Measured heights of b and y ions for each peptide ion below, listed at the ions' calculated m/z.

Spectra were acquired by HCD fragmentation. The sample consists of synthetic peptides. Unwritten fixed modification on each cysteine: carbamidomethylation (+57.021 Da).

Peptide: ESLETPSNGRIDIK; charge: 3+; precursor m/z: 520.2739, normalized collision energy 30
<peaks>
#1 147.113 / 24 [y1]
#2 217.082 / 7 [b2]
#3 260.197 / 65 [y2]
#4 330.166 / 1 [b3]
#5 451.756 / 5 [y8++]
#6 459.209 / 1 [b4]
#7 500.283 / 100 [y9++]
#8 550.807 / 56 [y10++]
#9 615.328 / 30 [y11++]
#10 671.870 / 13 [y12++]
#11 701.430 / 5 [y6]
#12 715.386 / 6 [y13++]
#13 744.341 / 1 [b7]
#14 815.473 / 5 [y7]
#15 902.505 / 10 [y8]
#16 999.558 / 13 [y9]
#17 1100.606 / 2 [y10]
</peaks>

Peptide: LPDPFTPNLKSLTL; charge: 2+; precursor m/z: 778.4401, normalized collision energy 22
<peaks>
#1 211.144 / 18 [b2]
#2 233.150 / 53 [y2]
#3 326.171 / 79 [b3]
#4 433.266 / 9 [y4]
#5 561.361 / 7 [y5]
#6 570.292 / 25 [b5]
#7 605.827 / 30 [b11++]
#8 615.858 / 74 [y11++]
#9 662.369 / 79 [b12++]
#10 671.340 / 86 [b6]
#11 673.372 / 45 [y12++]
#12 721.898 / 100 [y13++]
#13 885.540 / 79 [y8]
#14 986.588 / 28 [y9]
#15 995.520 / 26 [b9]
#16 1123.615 / 27 [b10]
#17 1230.709 / 72 [y11]
#18 1323.731 / 20 [b12]
#19 1345.736 / 19 [y12]
</peaks>

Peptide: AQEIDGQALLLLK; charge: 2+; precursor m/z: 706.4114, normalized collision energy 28
<peaks>
#1 147.113 / 12 [y1]
#2 200.103 / 100 [b2]
#3 260.197 / 18 [y2]
#4 329.146 / 80 [b3]
#5 373.281 / 21 [y3]
#6 442.230 / 9 [b4]
#7 486.365 / 20 [y4]
#8 557.257 / 4 [b5]
#9 599.449 / 11 [y5]
#10 606.864 / 1 [y11++]
#11 614.278 / 3 [b6]
#12 670.486 / 18 [y6]
#13 670.893 / 2 [y12++]
#14 742.337 / 1 [b7]
#15 798.545 / 6 [y7]
#16 813.374 / 2 [b8]
#17 855.566 / 40 [y8]
#18 926.458 / 3 [b9]
#19 970.593 / 91 [y9]
#20 1039.542 / 3 [b10]
#21 1083.677 / 51 [y10]
#22 1152.626 / 2 [b11]
#23 1212.720 / 80 [y11]
</peaks>

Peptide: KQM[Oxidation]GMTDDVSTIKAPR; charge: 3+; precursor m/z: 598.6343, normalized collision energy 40
<peaks>
#1 175.119 / 100 [y1]
#2 257.161 / 7 [b2]
#3 272.172 / 23 [y2]
#4 343.209 / 35 [y3]
#5 386.737 / 9 [y7++]
#6 471.304 / 59 [y4]
#7 584.388 / 21 [y5]
#8 667.343 / 6 [y12++]
#9 685.436 / 19 [y6]
#10 772.468 / 46 [y7]
#11 871.536 / 13 [y8]
#12 923.360 / 13 [b8]
#13 986.563 / 6 [y9]
#14 1101.590 / 9 [y10]
</peaks>